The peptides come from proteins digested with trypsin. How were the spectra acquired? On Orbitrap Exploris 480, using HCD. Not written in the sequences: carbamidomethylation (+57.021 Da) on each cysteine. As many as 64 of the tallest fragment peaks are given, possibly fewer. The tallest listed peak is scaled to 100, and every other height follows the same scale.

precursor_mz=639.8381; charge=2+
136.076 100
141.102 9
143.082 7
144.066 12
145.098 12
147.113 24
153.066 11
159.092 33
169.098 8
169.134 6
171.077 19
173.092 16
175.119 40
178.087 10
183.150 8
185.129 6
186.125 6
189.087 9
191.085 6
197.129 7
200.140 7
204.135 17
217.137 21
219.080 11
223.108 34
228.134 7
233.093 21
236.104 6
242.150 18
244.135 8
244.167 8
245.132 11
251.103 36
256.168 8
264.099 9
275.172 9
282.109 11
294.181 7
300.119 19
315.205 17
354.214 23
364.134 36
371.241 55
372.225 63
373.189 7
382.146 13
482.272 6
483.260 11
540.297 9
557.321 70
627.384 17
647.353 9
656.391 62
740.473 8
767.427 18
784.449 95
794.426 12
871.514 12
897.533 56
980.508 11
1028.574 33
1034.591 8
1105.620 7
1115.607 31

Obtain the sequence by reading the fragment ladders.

The precursor at m/z 639.8381, charge 2+, has a neutral mass of 1277.662 Da.

y series read C-terminus first; origin at water plus a proton (19.018):
y1 175.119: +156.101 = R
y3 371.241: +196.122 = a gap that fits P + V (order open)
y4 557.321: +186.080 = W
y5 656.391: +99.070 = V
y6 784.449: +128.058 = Q
y7 897.533: +113.084 = L/I
y8 1028.574: +131.041 = M
y9 1115.607: +87.033 = S
Remaining mass between the last y ion and MH+: 163.06 = Y

Take a proton (1.007) as the start and read the b series from the N-terminus:
b2 251.103: +250.096 = a gap that fits S + Y (order open)
b3 382.146: +131.043 = M

Together the steps give YSMLQVW<gap 196.122>R, with each open stretch written as its mass. L is written for L/I.

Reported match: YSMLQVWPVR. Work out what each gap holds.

PV accounts for the 196.122 gap (calc. 196.121).
The peptide's calculated mass is 1277.659 Da.

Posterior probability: 99%
What each peak is:
ion	m/z
immonium Y	136.076
immonium W	159.092
int PV-CO	169.134
y1	175.119
int SM-CO	191.085
int PV	197.129
int QV-CO	200.140
int ML-CO	217.137
int SM	219.080
a2	223.108
int QV	228.134
b2-H2O	233.093
int LQ	242.150
int ML	245.132
b2	251.103
y3-NH3	354.214
b3-H2O	364.134
y3	371.241
int MLQ	373.189
b3	382.146
y4-NH3	540.297
y4	557.321
y5	656.391
y6-NH3	767.427
y6	784.449
y7	897.533
y8	1028.574
y9	1115.607